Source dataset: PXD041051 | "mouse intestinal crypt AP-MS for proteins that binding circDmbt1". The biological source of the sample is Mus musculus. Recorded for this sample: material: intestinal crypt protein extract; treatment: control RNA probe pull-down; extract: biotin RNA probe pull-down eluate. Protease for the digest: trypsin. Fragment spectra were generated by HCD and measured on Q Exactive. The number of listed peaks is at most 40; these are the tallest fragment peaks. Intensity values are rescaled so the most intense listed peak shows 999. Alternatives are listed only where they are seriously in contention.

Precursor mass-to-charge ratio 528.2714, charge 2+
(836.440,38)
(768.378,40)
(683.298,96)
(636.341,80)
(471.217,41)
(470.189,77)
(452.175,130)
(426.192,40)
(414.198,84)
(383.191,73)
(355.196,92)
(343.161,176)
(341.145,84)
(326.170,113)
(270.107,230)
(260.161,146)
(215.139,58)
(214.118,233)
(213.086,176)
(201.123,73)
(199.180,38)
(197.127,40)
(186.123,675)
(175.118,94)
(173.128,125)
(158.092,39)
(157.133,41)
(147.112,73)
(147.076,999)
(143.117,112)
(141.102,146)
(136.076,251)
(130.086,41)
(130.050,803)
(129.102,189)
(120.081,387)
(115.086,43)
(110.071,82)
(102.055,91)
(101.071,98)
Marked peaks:
m/z 147.08: y1
m/z 260.16: y2
m/z 214.12: b2
m/z 343.16: b3
m/z 414.20: b4
m/z 471.22: b5
m/z 683.30: b7
m/z 130.05: y1-NH3
m/z 186.12: a2
m/z 213.09: internal PD
m/z 270.11: internal GPD
m/z 326.17: internal PDL
m/z 341.15: internal AGPD
m/z 383.19: internal GPDL
m/z 101.07: imm Q
m/z 102.06: imm E
Rank 1: (cam)-GVEAGPDLLQ - moderate
Neutral mass: 1054.528 Da